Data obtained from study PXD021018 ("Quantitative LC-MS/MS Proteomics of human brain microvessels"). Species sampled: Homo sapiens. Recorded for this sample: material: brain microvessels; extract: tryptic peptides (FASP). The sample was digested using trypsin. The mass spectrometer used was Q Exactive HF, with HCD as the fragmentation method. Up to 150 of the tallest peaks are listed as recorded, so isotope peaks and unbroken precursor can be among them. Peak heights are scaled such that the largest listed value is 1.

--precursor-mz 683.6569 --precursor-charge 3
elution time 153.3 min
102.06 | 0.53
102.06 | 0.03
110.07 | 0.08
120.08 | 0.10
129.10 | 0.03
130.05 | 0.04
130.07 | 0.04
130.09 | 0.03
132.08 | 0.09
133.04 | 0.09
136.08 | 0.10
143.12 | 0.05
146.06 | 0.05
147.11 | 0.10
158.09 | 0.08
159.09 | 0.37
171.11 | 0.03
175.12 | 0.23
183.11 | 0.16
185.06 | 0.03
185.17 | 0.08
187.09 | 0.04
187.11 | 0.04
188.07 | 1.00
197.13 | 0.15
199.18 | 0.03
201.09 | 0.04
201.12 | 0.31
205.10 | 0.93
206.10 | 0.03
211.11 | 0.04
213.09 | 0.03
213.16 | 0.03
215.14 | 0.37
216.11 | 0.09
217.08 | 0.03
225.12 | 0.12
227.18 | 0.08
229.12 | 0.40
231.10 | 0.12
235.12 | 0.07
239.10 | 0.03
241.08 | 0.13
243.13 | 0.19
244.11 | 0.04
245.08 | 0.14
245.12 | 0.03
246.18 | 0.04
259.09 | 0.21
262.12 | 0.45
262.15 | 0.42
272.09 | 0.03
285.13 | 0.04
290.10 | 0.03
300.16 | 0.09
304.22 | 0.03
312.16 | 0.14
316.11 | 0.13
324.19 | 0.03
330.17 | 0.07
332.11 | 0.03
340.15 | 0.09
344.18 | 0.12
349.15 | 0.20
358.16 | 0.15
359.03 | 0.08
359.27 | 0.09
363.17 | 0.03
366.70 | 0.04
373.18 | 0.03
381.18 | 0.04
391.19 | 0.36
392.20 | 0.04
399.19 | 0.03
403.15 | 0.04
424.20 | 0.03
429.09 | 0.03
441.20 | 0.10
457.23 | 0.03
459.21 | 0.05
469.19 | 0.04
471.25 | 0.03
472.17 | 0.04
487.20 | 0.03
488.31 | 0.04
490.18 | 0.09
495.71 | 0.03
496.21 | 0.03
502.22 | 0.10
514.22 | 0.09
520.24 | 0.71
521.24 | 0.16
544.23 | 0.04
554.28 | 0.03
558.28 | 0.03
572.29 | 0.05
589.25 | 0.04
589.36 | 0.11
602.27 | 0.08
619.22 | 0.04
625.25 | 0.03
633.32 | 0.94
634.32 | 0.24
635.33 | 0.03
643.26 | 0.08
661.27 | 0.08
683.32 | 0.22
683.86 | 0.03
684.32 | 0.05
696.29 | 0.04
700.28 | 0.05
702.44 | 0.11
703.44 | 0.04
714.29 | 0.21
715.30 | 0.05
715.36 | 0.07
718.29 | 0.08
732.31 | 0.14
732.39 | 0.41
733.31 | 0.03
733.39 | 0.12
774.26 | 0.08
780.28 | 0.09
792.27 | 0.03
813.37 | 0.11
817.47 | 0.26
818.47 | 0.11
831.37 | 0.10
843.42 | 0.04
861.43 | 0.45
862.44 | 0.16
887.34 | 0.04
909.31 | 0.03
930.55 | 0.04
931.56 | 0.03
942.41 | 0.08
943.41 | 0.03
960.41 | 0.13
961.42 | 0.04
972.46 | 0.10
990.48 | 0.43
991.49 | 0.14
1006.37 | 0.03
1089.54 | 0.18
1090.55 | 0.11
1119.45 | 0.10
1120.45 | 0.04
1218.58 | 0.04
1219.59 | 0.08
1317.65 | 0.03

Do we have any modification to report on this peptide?
None.

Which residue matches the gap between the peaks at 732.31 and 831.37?
For a gap of 99.06, the match is valine (V), with residue mass 99.07.

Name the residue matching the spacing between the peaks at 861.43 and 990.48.
Gap 129.05: glutamate (E), residue mass 129.04.

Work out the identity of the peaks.
m/z 102.06: a1
m/z 143.12: internal-AV-CO
m/z 158.09: y1-NH3
m/z 171.11: internal-AV
m/z 175.12: y1
m/z 183.11: internal-LS-H2O
m/z 185.17: internal-VI-CO
m/z 201.09: internal-EA
m/z 201.12: internal-LS
m/z 211.11: internal-VE-H2O
m/z 213.16: internal-VI
m/z 215.14: a2
m/z 217.08: internal-ES
m/z 225.12: b2-H2O
m/z 229.12: internal-VE
m/z 231.10: internal-EE-CO
m/z 241.08: internal-EE-H2O
m/z 243.13: b2
m/z 245.08: internal-DE
m/z 245.12: y2-NH3
m/z 259.09: internal-EE
m/z 262.15: y2
m/z 272.09: internal-SSD-H2O
m/z 290.10: internal-SSD
m/z 300.16: internal-EAV
m/z 312.16: b3-H2O
m/z 316.11: internal-DEA
m/z 330.17: b3
m/z 332.11: internal-SDE
m/z 340.15: internal-EVE-H2O
m/z 358.16: internal-EVE
m/z 366.70: y6^2
m/z 373.18: y3-H2O
m/z 391.19: y3
m/z 392.20: y3 isotope
m/z 399.19: b4-H2O
m/z 403.15: internal-SDEA
m/z 457.23: internal-VEVE
m/z 459.21: internal-IEES
m/z 471.25: internal-EEVI
m/z 487.20: internal-EVEE
m/z 502.22: y4-H2O
m/z 514.22: b5-H2O
m/z 520.24: y4
m/z 521.24: y4 isotope
m/z 633.32: y5
m/z 634.32: y5 isotope
m/z 635.33: y5 2nd isotope
m/z 643.26: b6-H2O
m/z 661.27: b6
m/z 714.29: b7-H2O
m/z 715.30: b7-H2O isotope
m/z 715.36: y6-NH3
m/z 732.31: b7
m/z 732.39: y6
m/z 733.31: b7 isotope
m/z 733.39: y6 isotope
m/z 813.37: b8-H2O
m/z 831.37: b8
m/z 843.42: y7-H2O
m/z 861.43: y7
m/z 862.44: y7 isotope
m/z 942.41: b9-H2O
m/z 943.41: b9-H2O isotope
m/z 960.41: b9
m/z 961.42: b9 isotope
m/z 972.46: y8-H2O
m/z 990.48: y8
m/z 991.49: y8 isotope
m/z 1089.54: y9
m/z 1090.55: y9 isotope
m/z 1218.58: y10

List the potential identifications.
ELSSDEAVEVEEVIEESR
How sure: 99%

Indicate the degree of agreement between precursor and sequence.
Against the calculated m/z of 683.6551, the error is +2.7 ppm.

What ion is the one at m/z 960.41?
m/z 960.41: b9, the first 9 residues (ELSSDEAVE), charge 1+.

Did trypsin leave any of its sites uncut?
No missed cleavages.

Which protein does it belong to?
Caveolae-associated protein 1 (CAVIN1, Q6NZI2), residues 200 to 217.